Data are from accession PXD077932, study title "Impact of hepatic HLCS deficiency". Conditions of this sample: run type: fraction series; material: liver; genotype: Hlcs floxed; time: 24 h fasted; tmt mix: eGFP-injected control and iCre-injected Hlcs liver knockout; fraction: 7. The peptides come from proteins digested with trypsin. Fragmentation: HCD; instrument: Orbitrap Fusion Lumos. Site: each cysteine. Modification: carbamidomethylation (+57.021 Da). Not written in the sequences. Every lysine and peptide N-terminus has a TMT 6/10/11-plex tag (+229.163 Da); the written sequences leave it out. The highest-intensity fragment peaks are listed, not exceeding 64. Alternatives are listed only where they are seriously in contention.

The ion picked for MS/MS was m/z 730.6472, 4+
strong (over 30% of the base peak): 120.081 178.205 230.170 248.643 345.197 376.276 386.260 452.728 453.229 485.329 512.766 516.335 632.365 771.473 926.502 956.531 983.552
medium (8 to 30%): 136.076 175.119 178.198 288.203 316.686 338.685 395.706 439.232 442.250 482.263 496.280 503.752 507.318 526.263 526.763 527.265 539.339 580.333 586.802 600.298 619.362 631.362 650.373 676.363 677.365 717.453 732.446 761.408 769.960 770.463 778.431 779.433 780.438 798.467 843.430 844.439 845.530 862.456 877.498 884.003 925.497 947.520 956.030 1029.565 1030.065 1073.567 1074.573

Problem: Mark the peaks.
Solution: 175.119 y1 +R; 288.203 y2 +L; 771.473 y6; 983.552 y8 +PD; 769.960 y11^2 +PTK; 798.467 y12^2 +G; 884.003 y14^2 +GN; 956.030 y16^2 +GS; 1029.565 y17^2 +F; 386.260 b2 +GV; 485.329 b3 +V; 632.365 b4 +M[Oxidation]; 761.408 b5 +E; 862.456 b6 +T; 947.520 y16-NH3^2; 844.439 b6-H2O; 120.081 imm. F; 230.170 whole tag; 956.531 y16^2 13C; 1030.065 y17^2 13C

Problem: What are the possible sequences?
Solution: GVVM[Oxidation]ETFGSGNGPTKPDLLQELR, near certain, 99%

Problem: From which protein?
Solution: 60 kDa lysophospholipase (Aspg, A0JNU3), residues 262 to 284.

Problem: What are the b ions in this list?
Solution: b2, b3, b4, b5 and b6.

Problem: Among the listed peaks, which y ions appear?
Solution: y1, y2, y6, y8, y11, y12, y14, y16 and y17.